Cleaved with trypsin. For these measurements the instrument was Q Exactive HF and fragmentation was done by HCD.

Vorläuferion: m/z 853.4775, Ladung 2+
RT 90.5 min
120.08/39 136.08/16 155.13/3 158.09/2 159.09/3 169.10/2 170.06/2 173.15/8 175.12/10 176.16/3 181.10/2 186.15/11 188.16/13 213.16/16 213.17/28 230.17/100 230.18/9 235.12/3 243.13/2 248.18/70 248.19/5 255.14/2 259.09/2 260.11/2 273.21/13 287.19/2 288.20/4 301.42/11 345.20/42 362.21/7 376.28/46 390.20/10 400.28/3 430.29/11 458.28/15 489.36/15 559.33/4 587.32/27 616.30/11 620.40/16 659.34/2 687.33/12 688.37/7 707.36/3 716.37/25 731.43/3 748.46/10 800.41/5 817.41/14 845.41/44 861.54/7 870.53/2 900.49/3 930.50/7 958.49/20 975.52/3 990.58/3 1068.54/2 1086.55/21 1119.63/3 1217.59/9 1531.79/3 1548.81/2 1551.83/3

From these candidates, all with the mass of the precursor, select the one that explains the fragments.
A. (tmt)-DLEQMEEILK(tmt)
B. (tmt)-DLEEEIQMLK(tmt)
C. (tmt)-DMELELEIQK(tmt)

Option B: (tmt)-DLEEEIQMLK(tmt). For the b and y ions, the match counts are 7 for A, 15 for B and 2 for C.

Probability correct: 0.99
Labelled peaks: intact tag = 230.17, int(LE) = 243.13, int(EE) = 259.09, int(QM) = 260.11, b_1 = 345.20, y_1 = 376.28, a_2 = 430.29, b_2 = 458.28, y_2 = 489.36, a_3 = 559.33, b_3 = 587.32, y_3 = 620.40, a_4 = 688.37, b_4 = 716.37, y_4-NH3 = 731.43, y_4 = 748.46, a_5 = 817.41, b_5 = 845.41, y_5 = 861.54, a_6 = 930.50, b_6 = 958.49, y_6 = 990.58, b_7-H2O = 1068.54, b_7 = 1086.55, y_7 = 1119.63, b_8 = 1217.59